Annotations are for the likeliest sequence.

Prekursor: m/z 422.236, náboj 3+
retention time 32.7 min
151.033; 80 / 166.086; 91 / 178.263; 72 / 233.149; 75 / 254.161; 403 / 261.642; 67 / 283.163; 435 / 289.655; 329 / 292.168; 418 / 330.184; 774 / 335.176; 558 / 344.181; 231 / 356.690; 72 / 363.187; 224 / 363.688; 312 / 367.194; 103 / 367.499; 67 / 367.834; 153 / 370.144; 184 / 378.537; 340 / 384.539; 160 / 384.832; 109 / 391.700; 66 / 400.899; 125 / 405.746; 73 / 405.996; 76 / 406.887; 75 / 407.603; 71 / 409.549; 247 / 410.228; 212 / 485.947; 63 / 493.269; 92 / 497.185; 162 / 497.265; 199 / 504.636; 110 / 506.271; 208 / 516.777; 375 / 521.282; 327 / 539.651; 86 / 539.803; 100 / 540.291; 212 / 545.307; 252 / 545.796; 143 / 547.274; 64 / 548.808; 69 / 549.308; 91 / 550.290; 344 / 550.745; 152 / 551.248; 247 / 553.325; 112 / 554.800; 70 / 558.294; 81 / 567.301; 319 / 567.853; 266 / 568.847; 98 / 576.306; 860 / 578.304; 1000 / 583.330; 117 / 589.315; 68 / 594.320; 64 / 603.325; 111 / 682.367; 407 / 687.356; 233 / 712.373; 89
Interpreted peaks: [(283.163, "y5-H2O++"), (292.168, "y5++"), (682.367, "b5"), (254.161, "b2"), (516.777, "b8++"), (567.301, "b9++"), (506.271, "y8++"), (497.265, "y8-H2O++"), (545.796, "y9-H2O++"), (583.330, "y5"), (553.325, "b4"), (712.373, "y6"), (558.294, "b9-H2O++"), (233.149, "y2"), (356.690, "y6++"), (554.800, "y9++")]
ID: RPWLEGRHTL, 0.99
Modified residues: none | Intensity explained: 26% | Bonds covered: 6 of 9 | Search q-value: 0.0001 | Protein match: Translation initiation factor eIF2B subunit delta (EIF2B4, Q9UI10) | Position in protein: 364-373 | Taxon: Homo sapiens | Precursor neutral mass: 1263.686 Da | Order taken from the database: W3-L4, G6-H8

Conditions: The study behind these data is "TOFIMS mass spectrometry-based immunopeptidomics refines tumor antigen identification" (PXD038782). This sample is of Homo sapiens origin. The study implements ion mobility timsTOF mass spectrometry for immunopeptidomics of HLA-presented peptides and compares it with orbitrap-based immunopeptidomics on benign and malignant primary samples of solid tissue and hematological origin. Benign tissue immunopeptidomes were used to build reference databases and to identify tumor antigens. Data were acquired on peptides that had not been treated with a protease. Fragmentation = CID.